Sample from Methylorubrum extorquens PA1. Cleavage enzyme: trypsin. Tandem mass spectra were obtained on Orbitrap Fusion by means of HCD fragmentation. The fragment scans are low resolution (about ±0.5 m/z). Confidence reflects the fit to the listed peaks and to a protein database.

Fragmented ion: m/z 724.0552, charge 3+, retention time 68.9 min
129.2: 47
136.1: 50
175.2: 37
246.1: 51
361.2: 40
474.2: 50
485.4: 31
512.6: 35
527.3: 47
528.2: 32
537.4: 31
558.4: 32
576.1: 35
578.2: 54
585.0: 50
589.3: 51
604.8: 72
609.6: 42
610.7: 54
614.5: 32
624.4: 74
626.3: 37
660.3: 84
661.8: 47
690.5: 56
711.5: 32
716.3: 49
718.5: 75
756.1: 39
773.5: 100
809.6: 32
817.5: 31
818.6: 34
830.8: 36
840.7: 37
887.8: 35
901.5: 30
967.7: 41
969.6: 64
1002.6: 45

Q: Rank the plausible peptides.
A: RLQLLSEEQATQLADLDAR (confidence 99%)

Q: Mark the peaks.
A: y1 = 175.2; y2 = 246.1; y3 = 361.2; y4 = 474.2; y5 = 589.3; y6 = 660.3; y7 = 773.5; y8 = 901.5; y9 = 1002.6; y10^2 = 537.4; y15^2 = 830.8; b5 = 624.4; b6 = 711.5; b7 = 840.7; b8 = 969.6; b8^2 = 485.4; b10^2 = 585.0; b13^2 = 756.1; a1 = 129.2

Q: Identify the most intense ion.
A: At m/z 773.5: y7, corresponding to the last 7 residues (LADLDAR), charge 1+.

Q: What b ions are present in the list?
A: b5, b6, b7, b8, b10 and b13.

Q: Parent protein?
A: Chromosome partitioning protein ParA (KEC54_03885, A0AAX3WK28), residues 242 to 260; number of other genes with the same peptide: 1.

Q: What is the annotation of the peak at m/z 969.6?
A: That's b8 at m/z 969.6, in other words the first 8 residues (RLQLLSEE), charge 1+.